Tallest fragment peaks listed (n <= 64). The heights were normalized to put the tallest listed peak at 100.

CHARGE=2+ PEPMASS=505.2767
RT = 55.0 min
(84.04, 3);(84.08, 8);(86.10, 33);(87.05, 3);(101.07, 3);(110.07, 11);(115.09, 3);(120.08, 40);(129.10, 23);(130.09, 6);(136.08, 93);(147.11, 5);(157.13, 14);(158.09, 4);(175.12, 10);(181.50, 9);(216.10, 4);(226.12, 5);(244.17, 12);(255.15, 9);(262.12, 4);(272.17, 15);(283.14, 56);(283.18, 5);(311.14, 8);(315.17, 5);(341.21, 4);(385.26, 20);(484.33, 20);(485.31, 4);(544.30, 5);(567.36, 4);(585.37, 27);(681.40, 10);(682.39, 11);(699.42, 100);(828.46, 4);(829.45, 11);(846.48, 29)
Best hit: YFNTVLPR
Probability correct: 99%
Modified residues: none
Calculated monoisotopic mass: 1008.5393 Da
Precursor error: -0.4 ppm
Explained intensity: 81%
Backbone bonds with an ion: 7 of 7
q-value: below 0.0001
Taxon: Toxoplasma gondii
Annotation:
| m/z | ion |
|---|---|
| 86.10 | immonium L/I |
| 87.05 | immonium N |
| 120.08 | immonium F |
| 136.08 | immonium Y |
| 158.09 | y_1-NH3 |
| 175.12 | y_1 |
| 216.10 | int NT |
| 255.15 | y_2-NH3 |
| 262.12 | int FN |
| 272.17 | y_2 |
| 283.14 | a_2 |
| 311.14 | b_2 |
| 315.17 | int NTV |
| 341.21 | y_6-H2O^2+ |
| 385.26 | y_3 |
| 484.33 | y_4 |
| 567.36 | y_5-H2O |
| 585.37 | y_5 |
| 681.40 | y_6-H2O |
| 682.39 | y_6-NH3 |
| 699.42 | y_6 |
| 829.45 | y_7-NH3 |
| 846.48 | y_7 |

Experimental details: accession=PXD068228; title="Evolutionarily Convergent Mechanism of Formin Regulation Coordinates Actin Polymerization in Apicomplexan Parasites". Taxonomy: Toxoplasma gondii ME49. Peptides were generated by digestion with trypsin. Spectra were acquired on Orbitrap Eclipse.